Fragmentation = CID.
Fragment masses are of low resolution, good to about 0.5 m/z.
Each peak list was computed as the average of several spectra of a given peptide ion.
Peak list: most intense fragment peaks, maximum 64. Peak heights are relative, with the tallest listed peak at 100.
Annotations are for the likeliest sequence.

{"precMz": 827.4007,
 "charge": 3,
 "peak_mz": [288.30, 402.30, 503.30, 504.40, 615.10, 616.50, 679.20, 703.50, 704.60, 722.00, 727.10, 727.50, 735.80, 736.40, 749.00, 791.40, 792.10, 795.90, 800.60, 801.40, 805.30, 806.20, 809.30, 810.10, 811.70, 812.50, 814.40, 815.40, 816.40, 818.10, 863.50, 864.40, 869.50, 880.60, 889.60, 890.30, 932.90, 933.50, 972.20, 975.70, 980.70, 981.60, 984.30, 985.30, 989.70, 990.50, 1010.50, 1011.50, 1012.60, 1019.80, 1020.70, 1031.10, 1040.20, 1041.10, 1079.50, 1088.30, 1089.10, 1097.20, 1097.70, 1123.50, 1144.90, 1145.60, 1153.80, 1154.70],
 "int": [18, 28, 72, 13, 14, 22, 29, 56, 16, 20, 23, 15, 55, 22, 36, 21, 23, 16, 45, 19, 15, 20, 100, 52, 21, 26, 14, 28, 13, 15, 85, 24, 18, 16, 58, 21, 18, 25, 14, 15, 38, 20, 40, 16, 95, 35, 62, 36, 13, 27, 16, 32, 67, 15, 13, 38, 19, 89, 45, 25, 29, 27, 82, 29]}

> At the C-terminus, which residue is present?
The residue is arginine (R).

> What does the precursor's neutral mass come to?
2479.180 Da [(m/z − 1.00728) × 3].

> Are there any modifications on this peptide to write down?
Yep: carbamidomethylation on C15.

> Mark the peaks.
y2 288.30, y3 402.30, y4 503.30, y4 iso1 504.40, b11(2+) 615.10, y5 616.50, b12(2+) 679.20, y6 703.50, y6 iso1 704.60, b13(2+) 735.80, y12(2+) 749.00, b14-H2O(2+) 800.60, b14(2+) 809.30, y7 863.50, y7 iso1 864.40, b8 869.50, b15-H2O(2+) 880.60, b15(2+) 889.60, b16(2+) 932.90, b9 984.30, b9 iso1 985.30, b17(2+) 989.70, y8 1010.50, y8 iso1 1011.50, b18-H2O(2+) 1031.10, b18(2+) 1040.20, b19(2+) 1097.20, y9 1123.50, b20(2+) 1153.80

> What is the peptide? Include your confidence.
GIRDPNSEDPFELFC(cam)SITNIR
How sure: near certain, 99%

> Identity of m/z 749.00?
The ion y12(2+) accounts for m/z 749.00: the last 12 residues (PFELFCSITNIR), charge 2+.

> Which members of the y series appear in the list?
y2, y3, y4, y5, y6, y7, y8, y9 and y12.